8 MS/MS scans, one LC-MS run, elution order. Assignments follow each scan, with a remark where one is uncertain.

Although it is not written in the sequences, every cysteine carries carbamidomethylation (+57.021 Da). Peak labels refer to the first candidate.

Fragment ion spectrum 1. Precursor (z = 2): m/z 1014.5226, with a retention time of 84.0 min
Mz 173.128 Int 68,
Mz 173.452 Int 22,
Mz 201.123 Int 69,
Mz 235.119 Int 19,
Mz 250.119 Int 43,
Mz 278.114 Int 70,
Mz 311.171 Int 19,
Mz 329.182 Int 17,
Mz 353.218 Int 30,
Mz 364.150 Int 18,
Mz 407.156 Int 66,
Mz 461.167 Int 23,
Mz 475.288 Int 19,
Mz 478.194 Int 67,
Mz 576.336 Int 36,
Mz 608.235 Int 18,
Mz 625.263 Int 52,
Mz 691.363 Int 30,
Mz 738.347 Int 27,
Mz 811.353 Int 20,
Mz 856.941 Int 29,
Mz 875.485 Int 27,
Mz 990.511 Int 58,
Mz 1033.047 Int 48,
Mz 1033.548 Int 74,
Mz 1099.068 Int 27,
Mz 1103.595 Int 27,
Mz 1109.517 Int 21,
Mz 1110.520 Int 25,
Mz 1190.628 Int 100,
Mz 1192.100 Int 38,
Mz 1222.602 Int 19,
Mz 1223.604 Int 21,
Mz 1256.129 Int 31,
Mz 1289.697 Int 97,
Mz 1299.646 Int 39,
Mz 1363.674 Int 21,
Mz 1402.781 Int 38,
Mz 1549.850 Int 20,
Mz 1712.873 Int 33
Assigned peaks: y4 = 475.288, y5 +T = 576.336, y6 +D = 691.363, y8 +AL = 875.485, y9 +D = 990.511, y10 +I = 1103.595, y11 +S = 1190.628, y12 +V = 1289.697, y13 +I = 1402.781, y14 +F = 1549.850, b2 +NY = 278.114, b3 +E = 407.156, b4 +A = 478.194, b5 +F = 625.263, b6 +I = 738.347, b11 = 1223.604, b4-NH3 = 461.167, b5-NH3 = 608.235, a2 = 250.119, internal SI-CO = 173.128, internal SI = 201.123, internal SIQ-H2O = 311.171, internal SIQ = 329.182, internal YEA = 364.150
Shortlist:
  NYEAFIVSIDALDTSIQK as its M+1 isotope	firm
Theoretical neutral mass: 2026.0259 Da | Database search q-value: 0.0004 | From protein: Manganese/zinc/iron chelate uptake transporter (MZT) family, periplasmic-binding protein (SMUL_0188, A0AA86DYA4) | Taxon: Sulfurospirillum multivorans

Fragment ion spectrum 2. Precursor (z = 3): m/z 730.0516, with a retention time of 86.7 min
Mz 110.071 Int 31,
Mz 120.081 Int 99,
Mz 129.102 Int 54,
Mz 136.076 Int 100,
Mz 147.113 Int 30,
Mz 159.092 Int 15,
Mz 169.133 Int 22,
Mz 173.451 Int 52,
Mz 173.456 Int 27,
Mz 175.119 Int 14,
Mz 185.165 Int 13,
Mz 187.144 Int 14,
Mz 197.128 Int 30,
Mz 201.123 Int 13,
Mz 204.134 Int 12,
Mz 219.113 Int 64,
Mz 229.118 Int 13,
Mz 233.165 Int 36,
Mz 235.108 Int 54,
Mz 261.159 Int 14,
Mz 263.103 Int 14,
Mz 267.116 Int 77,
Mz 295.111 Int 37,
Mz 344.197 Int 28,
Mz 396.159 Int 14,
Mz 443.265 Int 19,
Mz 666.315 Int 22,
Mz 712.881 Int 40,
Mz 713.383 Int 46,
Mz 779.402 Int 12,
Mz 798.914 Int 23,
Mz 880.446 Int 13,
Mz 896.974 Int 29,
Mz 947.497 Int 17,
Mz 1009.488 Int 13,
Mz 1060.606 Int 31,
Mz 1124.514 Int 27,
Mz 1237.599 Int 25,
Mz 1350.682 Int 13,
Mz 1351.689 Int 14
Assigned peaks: y1 +K = 147.113, y10 = 1060.606, b2 +N[Deamidated]F = 263.103, y1-H2O = 129.102, y2-NH3 = 201.123, a2 = 235.108, immonium H = 110.071, immonium F = 120.081, immonium Y = 136.076, immonium W = 159.092
Shortlist:
  N[Deamidated]FNTITWIHPDIVAAYLAK	speculative

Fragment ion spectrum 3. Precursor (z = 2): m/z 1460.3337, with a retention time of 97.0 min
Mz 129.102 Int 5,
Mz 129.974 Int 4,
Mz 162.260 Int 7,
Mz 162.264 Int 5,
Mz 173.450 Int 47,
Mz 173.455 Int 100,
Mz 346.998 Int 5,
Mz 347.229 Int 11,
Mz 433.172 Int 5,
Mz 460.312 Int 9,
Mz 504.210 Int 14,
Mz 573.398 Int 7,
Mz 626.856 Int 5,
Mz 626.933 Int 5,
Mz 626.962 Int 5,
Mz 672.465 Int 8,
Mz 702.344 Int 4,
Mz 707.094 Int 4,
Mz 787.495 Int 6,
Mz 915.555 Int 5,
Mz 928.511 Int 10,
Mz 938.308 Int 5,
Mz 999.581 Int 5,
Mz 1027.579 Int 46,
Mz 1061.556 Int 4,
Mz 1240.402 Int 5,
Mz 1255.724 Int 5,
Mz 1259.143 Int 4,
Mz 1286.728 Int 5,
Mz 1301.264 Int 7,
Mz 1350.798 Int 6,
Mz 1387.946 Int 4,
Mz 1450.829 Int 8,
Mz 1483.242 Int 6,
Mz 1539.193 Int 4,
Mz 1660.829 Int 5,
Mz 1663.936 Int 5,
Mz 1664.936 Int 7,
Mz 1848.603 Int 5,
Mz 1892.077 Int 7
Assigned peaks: y3 +SLK = 347.229, y4 +L = 460.312, y5 +I = 573.398, y6 +V = 672.465, y7 +D = 787.495, y9 +GA = 915.555, y13 = 1255.724, y19 = 1892.077, y25²⁺ = 1301.264, b6 = 702.344, b8 +LL = 928.511, b9 +V = 1027.579, b12 +PLL = 1350.798, b15 +QAN = 1663.936, b25²⁺ = 1286.728, y1-H2O = 129.102, y17-NH3 = 1664.936, a9 = 999.581, p-H2O²⁺ = 1450.829
Shortlist:
  STEIRDLLVPLLQANPTAAGADVILSLK as its M+1 isotope	good
Theoretical neutral mass: 2917.6488 Da | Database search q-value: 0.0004 | From protein: Pyruvate-ferredoxin/flavodoxin oxidoreductase (por, A0AA86AQI5) | Taxon: Sulfurospirillum multivorans

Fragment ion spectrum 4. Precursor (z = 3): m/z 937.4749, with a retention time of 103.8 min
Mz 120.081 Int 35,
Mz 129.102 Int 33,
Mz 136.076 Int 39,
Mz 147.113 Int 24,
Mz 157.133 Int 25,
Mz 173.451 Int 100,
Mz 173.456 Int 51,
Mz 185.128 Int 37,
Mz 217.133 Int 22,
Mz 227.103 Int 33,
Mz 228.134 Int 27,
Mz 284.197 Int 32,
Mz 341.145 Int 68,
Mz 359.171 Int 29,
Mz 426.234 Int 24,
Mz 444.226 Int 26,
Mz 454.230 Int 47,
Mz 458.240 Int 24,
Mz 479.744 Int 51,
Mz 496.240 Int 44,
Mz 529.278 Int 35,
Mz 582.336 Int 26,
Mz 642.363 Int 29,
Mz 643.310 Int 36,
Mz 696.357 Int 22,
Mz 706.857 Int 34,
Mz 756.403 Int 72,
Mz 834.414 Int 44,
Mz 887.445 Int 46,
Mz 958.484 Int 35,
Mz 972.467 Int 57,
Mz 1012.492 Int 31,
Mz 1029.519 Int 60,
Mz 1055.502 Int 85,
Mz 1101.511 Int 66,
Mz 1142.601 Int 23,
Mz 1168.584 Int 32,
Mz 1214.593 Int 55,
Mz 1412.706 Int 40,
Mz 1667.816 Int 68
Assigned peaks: y1 +K = 147.113, y4 +GYE = 496.240, y5 +F = 643.310, y8 +SEL = 972.467, y9 +E = 1101.511, y10 +L = 1214.593, y14 = 1667.816, y14²⁺ = 834.414, b3 +NPF = 359.171, b4 +V = 458.240, b5 +A = 529.278, b6 +I = 642.363, b7 +N = 756.403, b8 +M = 887.445, b9 +A = 958.484, b10 +A = 1029.519, b11 +I = 1142.601, y1-H2O = 129.102, b10-NH3 = 1012.492, internal AI-CO = 157.133, internal AI = 185.128, internal PE = 227.103, internal IN = 228.134, internal VAI = 284.197, internal PEN = 341.145, internal IPEN = 454.230, internal PENLLE = 696.357, immonium F = 120.081, immonium Y = 136.076
Shortlist:
  NPFVAINMAAIPENLLESELFGYEK as its M+1 isotope	firm
Theoretical neutral mass: 2808.4044 Da | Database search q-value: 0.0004 | From protein: Signal-transduction regulatory protein (SMUL_0400, A0AA86E1F3) | Taxon: Sulfurospirillum multivorans

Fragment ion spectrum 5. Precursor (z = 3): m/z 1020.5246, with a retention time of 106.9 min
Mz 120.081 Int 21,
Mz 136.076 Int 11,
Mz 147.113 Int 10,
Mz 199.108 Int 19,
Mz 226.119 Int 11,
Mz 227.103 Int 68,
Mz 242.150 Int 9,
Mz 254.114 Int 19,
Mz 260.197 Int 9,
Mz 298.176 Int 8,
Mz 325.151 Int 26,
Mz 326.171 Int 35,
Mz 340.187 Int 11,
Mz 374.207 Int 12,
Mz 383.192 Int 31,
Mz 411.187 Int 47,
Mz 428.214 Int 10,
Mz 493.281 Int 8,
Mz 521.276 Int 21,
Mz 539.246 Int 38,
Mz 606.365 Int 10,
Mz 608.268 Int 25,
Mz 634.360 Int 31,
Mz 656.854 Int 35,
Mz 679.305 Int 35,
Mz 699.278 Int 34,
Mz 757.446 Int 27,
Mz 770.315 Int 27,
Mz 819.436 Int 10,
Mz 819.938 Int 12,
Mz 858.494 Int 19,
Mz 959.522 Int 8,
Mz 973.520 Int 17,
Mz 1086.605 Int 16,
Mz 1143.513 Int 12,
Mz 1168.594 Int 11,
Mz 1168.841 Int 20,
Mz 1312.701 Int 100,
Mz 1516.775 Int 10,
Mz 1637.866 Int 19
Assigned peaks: y1 +K = 147.113, y2 +I = 260.197, y7 = 757.446, y8 +T = 858.494, y9 +D = 973.520, y10 +L = 1086.605, y12 +PE = 1312.701, y12²⁺ = 656.854, y15 +PEV = 1637.866, y15²⁺ = 819.436, b4 = 428.214, b4-NH3 = 411.187, b5-NH3 = 539.246, b6-NH3 = 699.278, b7-NH3 = 770.315, b10-NH3 = 1143.513, internal TP = 199.108, internal PE = 227.103, internal LQ = 242.150, internal PTV = 298.176, internal PEV = 326.171, internal LPE = 340.187, internal PLY = 374.207, internal PLYF = 521.276, internal PLYFL = 634.360, immonium F = 120.081, immonium Y = 136.076, y15²⁺ isotope = 819.938
Shortlist:
  QDALQCAPLYFLPEVPELDTPTVAEIK as its M+2 isotope	good
Theoretical neutral mass: 3056.5416 Da | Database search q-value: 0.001 | From protein: Phosphate acetyltransferase (pta, A0AA86DY27) | Taxon: Sulfurospirillum multivorans

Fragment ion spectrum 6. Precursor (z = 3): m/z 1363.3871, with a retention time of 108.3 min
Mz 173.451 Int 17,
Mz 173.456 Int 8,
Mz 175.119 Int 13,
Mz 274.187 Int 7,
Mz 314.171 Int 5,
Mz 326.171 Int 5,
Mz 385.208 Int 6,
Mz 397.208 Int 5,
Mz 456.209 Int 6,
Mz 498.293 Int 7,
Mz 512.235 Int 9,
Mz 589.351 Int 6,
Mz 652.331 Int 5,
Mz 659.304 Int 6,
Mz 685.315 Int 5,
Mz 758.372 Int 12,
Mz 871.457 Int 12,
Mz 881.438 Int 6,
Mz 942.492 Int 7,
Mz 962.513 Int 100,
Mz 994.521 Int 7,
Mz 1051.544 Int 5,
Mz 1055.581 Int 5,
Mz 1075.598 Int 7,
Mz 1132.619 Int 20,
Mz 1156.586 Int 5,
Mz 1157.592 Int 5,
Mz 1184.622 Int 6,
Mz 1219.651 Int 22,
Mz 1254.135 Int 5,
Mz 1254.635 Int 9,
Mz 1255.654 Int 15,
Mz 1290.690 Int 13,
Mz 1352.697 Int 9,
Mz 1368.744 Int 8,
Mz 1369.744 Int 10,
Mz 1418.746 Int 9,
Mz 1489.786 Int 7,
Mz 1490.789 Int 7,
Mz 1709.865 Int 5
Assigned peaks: y1 +R = 175.119, y2 +V = 274.187, y5 +MAI = 589.351, y8 +PFE = 962.513, y9 +I = 1075.598, y10 +G = 1132.619, y11 +S = 1219.651, y12 +A = 1290.690, y13 +Q = 1418.746, y14 +A = 1489.786, y16 +GY = 1709.865, y25²⁺ = 1254.135, b3 +LAE = 314.171, b5 +LA = 498.293, b11 = 1156.586, b12 +V = 1255.654, b13 +I = 1368.744, internal PVE = 326.171, internal AELA = 385.208, internal APVE = 397.208, internal PDSGV = 456.209, internal PVEAD = 512.235, internal PVEADF = 659.304, b11 isotope = 1157.592, y25²⁺ isotope = 1254.635, b13 isotope = 1369.744, y14 isotope = 1490.789
Shortlist:
  LAELAPVEADFVIP[Oxidation]VPDSGVSAALGYAQASGIPFEMAIVR as its M+1 isotope	fair
  LAELAPVEADFVIPVP[Oxidation]DSGVSAALGYAQASGIPFEMAIVR as its M+1 isotope	speculative
From protein: Amidophosphoribosyltransferase (purF, A0AA86E199) | Taxon: Sulfurospirillum multivorans

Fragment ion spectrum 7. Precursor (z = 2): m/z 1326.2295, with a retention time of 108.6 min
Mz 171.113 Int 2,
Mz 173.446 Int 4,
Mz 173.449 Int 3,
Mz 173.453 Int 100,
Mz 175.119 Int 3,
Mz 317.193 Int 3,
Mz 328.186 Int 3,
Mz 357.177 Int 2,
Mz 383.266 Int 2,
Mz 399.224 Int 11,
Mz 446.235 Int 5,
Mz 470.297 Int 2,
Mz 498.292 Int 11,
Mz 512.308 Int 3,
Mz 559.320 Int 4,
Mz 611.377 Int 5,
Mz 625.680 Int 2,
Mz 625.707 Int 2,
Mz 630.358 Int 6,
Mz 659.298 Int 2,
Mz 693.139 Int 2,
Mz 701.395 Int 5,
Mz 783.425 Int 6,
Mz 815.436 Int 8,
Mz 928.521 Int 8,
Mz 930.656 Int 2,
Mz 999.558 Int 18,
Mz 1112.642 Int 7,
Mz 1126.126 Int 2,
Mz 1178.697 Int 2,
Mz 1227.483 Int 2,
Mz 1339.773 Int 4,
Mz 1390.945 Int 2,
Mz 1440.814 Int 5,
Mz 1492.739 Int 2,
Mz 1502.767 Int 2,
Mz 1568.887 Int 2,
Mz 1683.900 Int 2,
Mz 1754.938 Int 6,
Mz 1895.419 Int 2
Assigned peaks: y1 +R = 175.119, y3 +AA = 317.193, y4 +E = 446.235, y5 +I = 559.320, y6 +A = 630.358, y7 +A = 701.395, y8 +N = 815.436, y9 +L = 928.521, y10 +A = 999.558, y11 +L = 1112.642, y13 +NL = 1339.773, y14 +T = 1440.814, y15 +Q = 1568.887, y16 +D = 1683.900, y17 +A = 1754.938, b2 +AV = 171.113, b4 +LD = 399.224, b5 +V = 498.292, b6 +I = 611.377, b8 +GD = 783.425, a5 = 470.297, internal VLD = 328.186, internal GDIA = 357.177
Shortlist:
  AVLDVIGDIADQTNLLALNAAIEAAR as its M+1 isotope	firm
Theoretical neutral mass: 2649.4337 Da | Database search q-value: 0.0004 | From protein: Methyl-accepting chemotaxis protein (SMUL_0810, A0AA86DXJ5) | Taxon: Sulfurospirillum multivorans

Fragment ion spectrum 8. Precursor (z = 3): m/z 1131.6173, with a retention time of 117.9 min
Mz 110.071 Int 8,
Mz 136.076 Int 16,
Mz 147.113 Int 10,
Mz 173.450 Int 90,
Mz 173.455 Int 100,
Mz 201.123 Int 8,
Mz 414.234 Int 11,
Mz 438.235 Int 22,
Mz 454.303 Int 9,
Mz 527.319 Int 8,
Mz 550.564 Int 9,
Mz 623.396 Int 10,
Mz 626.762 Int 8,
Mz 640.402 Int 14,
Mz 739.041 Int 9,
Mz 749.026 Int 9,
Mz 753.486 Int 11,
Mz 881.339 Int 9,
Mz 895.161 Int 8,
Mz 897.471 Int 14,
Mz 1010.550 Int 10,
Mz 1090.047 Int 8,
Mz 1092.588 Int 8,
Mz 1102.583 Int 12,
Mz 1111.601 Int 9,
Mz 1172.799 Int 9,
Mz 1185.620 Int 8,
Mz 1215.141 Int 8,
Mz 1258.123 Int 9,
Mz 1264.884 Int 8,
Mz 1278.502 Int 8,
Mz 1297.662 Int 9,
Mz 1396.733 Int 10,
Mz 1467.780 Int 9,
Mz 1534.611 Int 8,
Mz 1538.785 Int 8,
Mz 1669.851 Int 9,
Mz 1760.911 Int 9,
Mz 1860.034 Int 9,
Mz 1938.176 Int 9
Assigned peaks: y1 +K = 147.113, y3 +YQ = 438.235, y8 = 897.471, y9 +L = 1010.550, y10 +T = 1111.601, y12 +DA = 1297.662, y13 +V = 1396.733, b4 = 414.234, b5 +L = 527.319, b6 +L = 640.402, b7 +I = 753.486, internal NLLL = 454.303, immonium Y = 136.076
Shortlist:
  SVNLLLIGANDATTAELVSLVDATLSTTAVYQK as its M+1 isotope	good
Theoretical neutral mass: 3390.8134 Da | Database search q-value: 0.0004 | From protein: Methyl-accepting chemotaxis protein (SMUL_2132, A0AA86AM73) | Taxon: Sulfurospirillum multivorans

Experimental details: Species listed for the study: Sulfurospirillum multivorans and Sulfurospirillum cavolei NBRC 109482. Cells lysed by bead mill; crude extract run briefly into SDS gel, band excised, reduced, alkylated, trypsin digested, ZipTip desalted; nano-LC C18 90 min gradient, Orbitrap Fusion DDA with HCD. Recorded for this sample: material: cells; extract: crude extract, short SDS gel cleanup. enzyme=trypsin. Fragmentation by HCD; spectra measured on Orbitrap Fusion.